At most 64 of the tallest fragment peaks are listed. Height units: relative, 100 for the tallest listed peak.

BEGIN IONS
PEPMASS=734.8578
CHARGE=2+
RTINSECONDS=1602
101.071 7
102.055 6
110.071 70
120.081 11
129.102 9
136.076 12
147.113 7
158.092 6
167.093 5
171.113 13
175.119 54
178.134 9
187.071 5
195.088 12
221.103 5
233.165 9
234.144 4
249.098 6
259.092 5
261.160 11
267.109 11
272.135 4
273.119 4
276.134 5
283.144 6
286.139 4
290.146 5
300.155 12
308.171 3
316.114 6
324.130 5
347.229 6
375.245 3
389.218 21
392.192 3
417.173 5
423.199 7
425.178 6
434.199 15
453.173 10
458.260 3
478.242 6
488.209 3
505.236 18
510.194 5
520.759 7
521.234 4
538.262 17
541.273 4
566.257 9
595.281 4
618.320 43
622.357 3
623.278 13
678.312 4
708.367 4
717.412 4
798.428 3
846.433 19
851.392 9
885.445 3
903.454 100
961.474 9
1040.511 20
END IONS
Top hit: IGEEHGIDLAGSDR
Confidence: 0.99
Formula: C60H97N19O24
Monoisotopic mass: 1467.6954 Da
Precursor mass error: +3.9 ppm
Bonds covered: 11 of 13
From protein: Tubulin beta-1 chain (TUBB1, Q9H4B7)
Protein positions: 24-37
Precursor neutral mass: 1467.701 Da
Order not fixed by the main ion series: I7-D8, G11-S12
Matched peaks: 903.454 [y9+], 110.071 [imm(H)], 175.119 [y1+], 618.320 [y6+], 1040.511 [y10+], 846.433 [y8+], 505.236 [y5+], 538.262 [a5+], 434.199 [y4+], 171.113 [b2+], 623.278 [b6+], 195.088 [internal-HG], 300.155 [b3+], 267.109 [internal-EH], 453.173 [internal-GEEH], 566.257 [b5+], 851.392 [b8+], 423.199 [internal-HGID], 520.759 [y10++], 158.092 [y1-NH3+], 249.098 [internal-EH-H2O], 316.114 [internal-GEE], 102.055 [imm(E)], 187.071 [internal-GE], 167.093 [internal-HG-CO], 417.173 [y4-NH3+], 259.092 [internal-EE], 324.130 [internal-EHG], 290.146 [y2+], 273.119 [y2-NH3+], 678.312 [y13++], 595.281 [a6+], 286.139 [internal-GID], 272.135 [y2-H2O+], 885.445 [y9-H2O+], 488.209 [y5-NH3+], 308.171 [internal-HGI]

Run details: This sample is of Homo sapiens origin. Experimental condition: clinical group: histologically normal; time: adult; material: platelets; extract: SDS-PAGE gel protein fractionation; method: gel fractionation, LTQ Orbitrap Velos; fraction: 26. MS/MS fragmentation: HCD.